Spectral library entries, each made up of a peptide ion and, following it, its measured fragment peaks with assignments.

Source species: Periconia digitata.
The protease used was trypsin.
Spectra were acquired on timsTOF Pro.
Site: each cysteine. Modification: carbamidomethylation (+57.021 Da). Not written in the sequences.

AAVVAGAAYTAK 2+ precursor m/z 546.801
242.142|0.05
271.136|0.03 (int AGAA)
313.206|0.03
319.196|0.07 (y3)
336.155|0.01
341.214|0.06 (b4)
363.156|0.02
389.174|0.02
406.205|0.01
434.196|0.02
462.235|0.01
464.207|0.02
469.272|0.02 (b6)
476.262|0.01
482.256|0.06 (y4)
507.255|0.01
517.237|0.02
533.274|0.01
535.245|0.02
537.293|0.01
553.296|0.12 (y5)
588.265|0.03
606.281|0.01
616.298|0.01
624.334|0.06 (y6)
634.320|0.01
645.314|0.01
669.316|0.01
677.360|0.01
681.348|0.51 (y7)
705.344|0.01
734.378|0.02 (y8-H2O)
739.408|0.02
752.386|1.00 (y8)
787.340|0.01
834.450|0.02
837.375|0.03
851.457|0.69 (y9)
856.159|0.01
950.514|0.15 (y10)
Reliability: 99%